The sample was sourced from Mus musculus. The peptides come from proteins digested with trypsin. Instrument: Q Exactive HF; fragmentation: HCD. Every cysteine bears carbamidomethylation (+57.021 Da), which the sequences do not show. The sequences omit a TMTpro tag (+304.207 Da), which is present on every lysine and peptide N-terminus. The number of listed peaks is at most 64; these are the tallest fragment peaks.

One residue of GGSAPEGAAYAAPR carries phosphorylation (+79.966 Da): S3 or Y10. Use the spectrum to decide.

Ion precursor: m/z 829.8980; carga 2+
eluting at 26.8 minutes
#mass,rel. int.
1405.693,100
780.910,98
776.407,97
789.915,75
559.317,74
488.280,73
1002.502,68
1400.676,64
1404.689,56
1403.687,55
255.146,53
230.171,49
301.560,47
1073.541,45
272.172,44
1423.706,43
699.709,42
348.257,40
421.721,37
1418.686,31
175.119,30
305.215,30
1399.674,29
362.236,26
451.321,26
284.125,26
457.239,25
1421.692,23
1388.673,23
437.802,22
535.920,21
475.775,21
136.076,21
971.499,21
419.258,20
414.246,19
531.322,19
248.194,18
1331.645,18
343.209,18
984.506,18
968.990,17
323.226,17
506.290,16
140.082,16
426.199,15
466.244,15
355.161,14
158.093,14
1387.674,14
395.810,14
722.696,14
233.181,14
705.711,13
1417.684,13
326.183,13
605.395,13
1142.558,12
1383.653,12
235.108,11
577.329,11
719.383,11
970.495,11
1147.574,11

Agreement with y7 at 719.383, y8 at 776.407 and y11 at 1073.541 is found for S3 but not for Y10. The location is S3: GGS(ph)APEGAAYAAPR.

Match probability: 99%
Identified fragments: 136.076 = imm. Y, 158.093 = y1-NH3, 175.119 = y1, 255.146 = y2-NH3, 272.172 = y2, 284.125 = int. PEG, 305.215 = tag ion, 326.183 = y3-NH3, 343.209 = y3, 355.161 = int. APEG, 362.236 = b1, 414.246 = y4, 419.258 = b2, 426.199 = int. PEGAA, 488.280 = b3-H3PO4, 559.317 = b4-H3PO4, 719.383 = y7, 776.407 = y8, 780.910 = precursor-H3PO4++, 984.506 = b9-H3PO4, 1002.502 = y10, 1073.541 = y11, 1142.558 = y12-H3PO4, 1147.574 = b10-H3PO4